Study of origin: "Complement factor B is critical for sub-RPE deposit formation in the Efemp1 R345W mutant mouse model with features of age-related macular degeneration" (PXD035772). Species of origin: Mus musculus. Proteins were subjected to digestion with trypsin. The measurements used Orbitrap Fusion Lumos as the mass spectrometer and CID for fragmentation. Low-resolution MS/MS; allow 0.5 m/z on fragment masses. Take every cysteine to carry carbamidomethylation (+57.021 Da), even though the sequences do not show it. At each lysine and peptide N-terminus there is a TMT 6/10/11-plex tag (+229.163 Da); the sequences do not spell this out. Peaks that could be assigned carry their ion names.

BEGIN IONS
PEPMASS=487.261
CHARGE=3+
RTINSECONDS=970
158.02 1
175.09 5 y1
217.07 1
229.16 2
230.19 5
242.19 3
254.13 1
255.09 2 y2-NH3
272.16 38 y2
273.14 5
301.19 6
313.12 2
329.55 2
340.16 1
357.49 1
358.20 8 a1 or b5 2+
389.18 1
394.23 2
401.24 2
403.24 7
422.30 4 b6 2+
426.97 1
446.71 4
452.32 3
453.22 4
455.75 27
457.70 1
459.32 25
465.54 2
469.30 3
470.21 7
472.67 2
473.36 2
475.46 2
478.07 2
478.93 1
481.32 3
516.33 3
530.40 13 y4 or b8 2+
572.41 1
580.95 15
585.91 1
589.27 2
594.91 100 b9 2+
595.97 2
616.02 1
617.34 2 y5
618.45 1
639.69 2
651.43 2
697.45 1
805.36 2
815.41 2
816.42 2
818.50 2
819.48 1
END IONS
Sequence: RLGTGESEEPR (prob. 0.99)
PTMs: only the fixed ones; Molecular formula: C57[13C]4H103N18[15N]O22; Calculated monoisotopic mass: 1458.7630 Da; Share of listed intensity explained: 50%; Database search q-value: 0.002; Protein: 182 kDa tankyrase-1-binding protein (Tnks1bp1, P58871); Species: Mus musculus; Neutral mass: 1458.761 Da